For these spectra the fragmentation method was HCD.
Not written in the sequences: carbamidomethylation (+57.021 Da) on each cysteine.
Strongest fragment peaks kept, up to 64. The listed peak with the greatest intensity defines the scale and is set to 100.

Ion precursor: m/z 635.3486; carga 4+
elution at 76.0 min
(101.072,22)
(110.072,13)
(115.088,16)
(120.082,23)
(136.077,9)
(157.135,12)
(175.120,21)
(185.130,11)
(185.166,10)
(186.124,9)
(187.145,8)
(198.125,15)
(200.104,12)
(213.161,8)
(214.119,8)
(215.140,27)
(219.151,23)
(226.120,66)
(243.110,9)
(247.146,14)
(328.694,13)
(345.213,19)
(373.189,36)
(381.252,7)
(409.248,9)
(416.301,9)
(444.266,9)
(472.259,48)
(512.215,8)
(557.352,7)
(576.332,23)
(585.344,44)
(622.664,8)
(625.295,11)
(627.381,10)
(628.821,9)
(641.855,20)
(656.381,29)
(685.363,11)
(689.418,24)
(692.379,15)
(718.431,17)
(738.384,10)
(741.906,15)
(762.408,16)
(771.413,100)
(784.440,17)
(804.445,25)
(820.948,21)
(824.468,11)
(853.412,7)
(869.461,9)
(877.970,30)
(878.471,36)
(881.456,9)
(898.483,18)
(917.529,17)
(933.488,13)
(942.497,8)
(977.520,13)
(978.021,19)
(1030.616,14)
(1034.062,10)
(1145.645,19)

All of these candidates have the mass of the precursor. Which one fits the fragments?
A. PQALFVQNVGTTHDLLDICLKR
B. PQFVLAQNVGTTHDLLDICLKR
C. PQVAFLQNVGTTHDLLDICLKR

Candidate B, PQFVLAQNVGTTHDLLDICLKR.

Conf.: near certain
Peak annotations: 101.072 = imm Q | 110.072 = imm H | 120.082 = imm F | 157.135 = int(LA-CO) | 175.120 = y1 | 185.130 = int(LA) | 185.166 = int(VL-CO) | 186.124 = int(NV-CO) | 198.125 = a2 | 200.104 = int(AQ) | 213.161 = int(VL) | 214.119 = int(NV) | 219.151 = int(FV-CO) | 226.120 = b2 | 243.110 = int(QN) | 247.146 = int(FV) | 345.213 = y5^2 | 373.189 = b3 | 416.301 = y3 | 444.266 = a4 | 472.259 = b4 | 557.352 = a5 | 576.332 = y4 | 585.344 = b5 | 641.855 = y10^2 | 656.381 = b6 | 689.418 = y5 | 692.379 = y11^2 | 762.408 = y13-H2O^2 | 771.413 = y13^2 | 784.440 = b7 | 804.445 = y6 | 820.948 = y14^2 | 869.461 = y15-NH3^2 | 877.970 = y15^2 | 878.471 = y15^2 M+1 | 881.456 = b8-NH3 | 898.483 = b8 | 917.529 = y7 | 933.488 = y16-NH3^2 | 977.520 = y17^2 | 978.021 = y17^2 M+1 | 1030.616 = y8 | 1034.062 = y18^2 | 1145.645 = y9